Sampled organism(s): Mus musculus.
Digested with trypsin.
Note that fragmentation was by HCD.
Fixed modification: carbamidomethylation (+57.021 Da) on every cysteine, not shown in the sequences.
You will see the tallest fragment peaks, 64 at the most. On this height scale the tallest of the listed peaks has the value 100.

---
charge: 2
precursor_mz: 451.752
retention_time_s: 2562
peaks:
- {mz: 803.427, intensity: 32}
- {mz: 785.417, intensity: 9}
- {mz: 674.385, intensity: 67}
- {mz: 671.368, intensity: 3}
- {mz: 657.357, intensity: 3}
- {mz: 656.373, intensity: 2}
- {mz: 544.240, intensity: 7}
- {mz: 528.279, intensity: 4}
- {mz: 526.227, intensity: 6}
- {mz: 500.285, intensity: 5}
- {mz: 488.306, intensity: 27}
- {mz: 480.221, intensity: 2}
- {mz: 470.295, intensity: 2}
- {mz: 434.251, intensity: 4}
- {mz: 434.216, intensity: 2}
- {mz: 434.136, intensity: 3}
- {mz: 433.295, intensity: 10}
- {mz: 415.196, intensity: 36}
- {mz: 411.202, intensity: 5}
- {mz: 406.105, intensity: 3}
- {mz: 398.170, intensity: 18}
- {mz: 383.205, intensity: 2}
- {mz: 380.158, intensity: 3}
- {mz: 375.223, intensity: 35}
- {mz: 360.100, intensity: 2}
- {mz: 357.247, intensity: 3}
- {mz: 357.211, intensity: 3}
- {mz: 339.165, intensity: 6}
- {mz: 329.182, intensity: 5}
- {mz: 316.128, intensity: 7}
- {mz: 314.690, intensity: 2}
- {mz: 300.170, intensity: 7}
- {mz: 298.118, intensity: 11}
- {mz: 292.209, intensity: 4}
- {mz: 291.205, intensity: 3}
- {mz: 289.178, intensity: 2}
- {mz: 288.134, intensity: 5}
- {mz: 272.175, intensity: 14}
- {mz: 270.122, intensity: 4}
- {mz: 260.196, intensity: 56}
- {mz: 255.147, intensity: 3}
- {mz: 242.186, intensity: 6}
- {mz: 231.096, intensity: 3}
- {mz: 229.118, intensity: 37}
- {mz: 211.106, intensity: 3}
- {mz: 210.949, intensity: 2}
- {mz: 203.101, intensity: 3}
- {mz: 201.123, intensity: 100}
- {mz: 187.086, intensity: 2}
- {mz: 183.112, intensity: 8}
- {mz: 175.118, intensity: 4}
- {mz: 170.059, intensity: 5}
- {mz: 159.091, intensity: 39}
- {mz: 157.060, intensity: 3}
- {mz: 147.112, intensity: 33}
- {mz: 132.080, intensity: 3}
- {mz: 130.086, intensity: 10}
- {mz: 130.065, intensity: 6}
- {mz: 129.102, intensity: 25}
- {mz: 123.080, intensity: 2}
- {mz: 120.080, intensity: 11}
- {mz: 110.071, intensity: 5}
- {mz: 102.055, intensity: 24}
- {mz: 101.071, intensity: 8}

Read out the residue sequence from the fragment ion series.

The 2+ precursor at m/z 451.752 corresponds to a neutral mass of 901.489 Da.

y ladder as read from the C-terminus, with water plus a proton (19.018) as the base:
y1 147.112: +128.094 = K
y2 260.196: +113.084 = L/I
y3 375.223: +115.027 = D
y4 488.306: +113.083 = L/I
y5 674.385: +186.079 = W
y6 803.427: +129.042 = E
How far from the last y ion to MH+? 99.07 = V

Here is the b series, read from the N-terminus and starting from a proton (1.007):
b2 229.118: +228.111 = maybe D + L/I, or E + V, or M + P; order not shown
b3 415.196: +186.078 = W
b4 528.279: +113.083 = L/I
Final b -> MH+ less water: 356.21 = an unassigned stretch

The sequence assigned to this spectrum is VEWLDLK, and its computed mass is 901.491 Da. The mass differences alone cannot distinguish L from I.

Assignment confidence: almost certain, 99%
Ion assignments: y1 +K at 147.112; y2 +L at 260.196; y3 +D at 375.223; y4 +L at 488.306; y5 +W at 674.385; y6 +E at 803.427; b2 +VE at 229.118; b3 +W at 415.196; b4 +L at 528.279; y1-H2O at 129.102; y1-NH3 at 130.086; y2-H2O at 242.186; y3-H2O at 357.211; y4-H2O at 470.295; y5-H2O at 656.373; y5-NH3 at 657.357; y5-NH3^2 at 329.182; y6-H2O at 785.417; b2-H2O at 211.106; a2 at 201.123; a4 at 500.285; internal WL-CO at 272.175; internal EW-CO at 288.134; internal EW-H2O at 298.118; internal WL at 300.170; internal EW at 316.128; internal EWLD at 544.240; immonium E at 102.055; immonium W at 159.091